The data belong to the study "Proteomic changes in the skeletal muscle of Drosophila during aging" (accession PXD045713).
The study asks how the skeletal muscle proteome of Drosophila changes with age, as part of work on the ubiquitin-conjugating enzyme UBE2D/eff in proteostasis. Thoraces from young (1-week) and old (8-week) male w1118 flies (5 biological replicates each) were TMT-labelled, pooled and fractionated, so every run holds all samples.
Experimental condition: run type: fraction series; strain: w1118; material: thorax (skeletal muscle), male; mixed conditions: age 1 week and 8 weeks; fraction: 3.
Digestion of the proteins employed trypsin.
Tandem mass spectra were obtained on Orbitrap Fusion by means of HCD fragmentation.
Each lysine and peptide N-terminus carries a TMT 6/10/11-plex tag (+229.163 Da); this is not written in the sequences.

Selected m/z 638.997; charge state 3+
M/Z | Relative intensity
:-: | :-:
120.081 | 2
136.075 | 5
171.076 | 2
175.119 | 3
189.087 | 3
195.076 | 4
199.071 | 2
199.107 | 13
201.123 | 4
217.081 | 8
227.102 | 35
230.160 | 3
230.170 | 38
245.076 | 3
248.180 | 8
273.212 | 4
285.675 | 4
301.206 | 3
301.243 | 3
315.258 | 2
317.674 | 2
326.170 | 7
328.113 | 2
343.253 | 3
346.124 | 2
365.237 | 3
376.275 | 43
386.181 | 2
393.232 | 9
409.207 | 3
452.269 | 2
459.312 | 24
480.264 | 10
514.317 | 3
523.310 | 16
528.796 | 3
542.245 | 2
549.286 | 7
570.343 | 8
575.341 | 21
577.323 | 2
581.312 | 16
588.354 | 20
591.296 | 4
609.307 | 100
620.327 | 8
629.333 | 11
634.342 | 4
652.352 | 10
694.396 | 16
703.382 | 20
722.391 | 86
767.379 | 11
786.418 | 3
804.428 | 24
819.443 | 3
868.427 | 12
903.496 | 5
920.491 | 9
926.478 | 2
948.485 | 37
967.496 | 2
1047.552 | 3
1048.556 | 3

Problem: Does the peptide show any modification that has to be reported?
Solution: Yes, the following: oxidation on M11.

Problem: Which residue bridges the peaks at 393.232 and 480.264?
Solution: The gap comes to 87.032. The residue that fits is serine (S), residue mass 87.032.

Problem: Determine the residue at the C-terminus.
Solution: K = lysine.

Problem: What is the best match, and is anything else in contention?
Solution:
* YSEIPEVTDEM(ox)K [99%]

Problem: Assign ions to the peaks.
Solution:
376.28	y1
523.31	y2
652.35	y3
767.38	y4
868.43	y5
967.50	y6
393.23	b1
480.26	b2
609.31	b3
722.39	b4
819.44	b5
948.49	b6
1047.55	b7
459.31	y2-CH4SO
588.35	y3-CH4SO
634.34	y3-H2O
317.67	y3-H2O++
703.38	y4-CH4SO
804.43	y5-CH4SO
903.50	y6-CH4SO
591.30	b3-H2O
365.24	a1
452.27	a2
581.31	a3
694.40	a4
920.49	a6
189.09	internal-SE-CO
199.07	internal-SE-H2O
199.11	internal-PE-CO
201.12	internal-VT
217.08	internal-SE
227.10	internal-PE
245.08	internal-DE
326.17	internal-PEV
328.11	internal-TDE-H2O
346.12	internal-TDE
542.25	internal-PEVTD
136.08	immonium Y
230.17	tag ion
1048.56	b7 isotope

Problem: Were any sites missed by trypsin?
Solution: No missed sites.

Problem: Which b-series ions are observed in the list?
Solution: b1, b2, b3, b4, b5, b6 and b7.

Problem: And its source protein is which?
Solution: Hulk, isoform F (hlk, E1JGY6), residues 590 to 601.

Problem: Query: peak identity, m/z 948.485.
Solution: That peak, m/z 948.485, is b6: the first 6 residues (YSEIPE), charge 1+.